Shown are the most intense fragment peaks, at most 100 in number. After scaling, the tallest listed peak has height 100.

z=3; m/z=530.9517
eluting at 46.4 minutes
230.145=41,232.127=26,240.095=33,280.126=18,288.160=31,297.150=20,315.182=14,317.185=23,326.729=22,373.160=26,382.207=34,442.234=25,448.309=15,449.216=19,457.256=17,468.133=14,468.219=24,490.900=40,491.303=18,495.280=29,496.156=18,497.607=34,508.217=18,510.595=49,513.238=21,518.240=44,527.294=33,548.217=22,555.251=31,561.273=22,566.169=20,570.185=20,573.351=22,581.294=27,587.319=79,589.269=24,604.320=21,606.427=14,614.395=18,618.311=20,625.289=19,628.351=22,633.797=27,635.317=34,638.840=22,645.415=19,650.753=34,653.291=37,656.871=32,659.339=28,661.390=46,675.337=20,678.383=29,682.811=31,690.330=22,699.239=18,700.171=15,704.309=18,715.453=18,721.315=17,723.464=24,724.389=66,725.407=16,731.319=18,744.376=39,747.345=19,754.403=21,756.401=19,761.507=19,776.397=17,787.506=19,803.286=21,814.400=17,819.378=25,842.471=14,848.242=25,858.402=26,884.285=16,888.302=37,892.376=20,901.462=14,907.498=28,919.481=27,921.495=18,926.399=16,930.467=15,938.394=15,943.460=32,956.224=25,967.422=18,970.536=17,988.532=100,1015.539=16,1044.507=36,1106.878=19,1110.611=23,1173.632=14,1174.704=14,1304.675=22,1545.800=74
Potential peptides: none found

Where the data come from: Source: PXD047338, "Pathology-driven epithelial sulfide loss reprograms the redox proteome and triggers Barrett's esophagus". The biological source of the sample is Homo sapiens. The sample: material: esophageal biopsy. Cleaved with trypsin. Recorded on timsTOF Pro 2.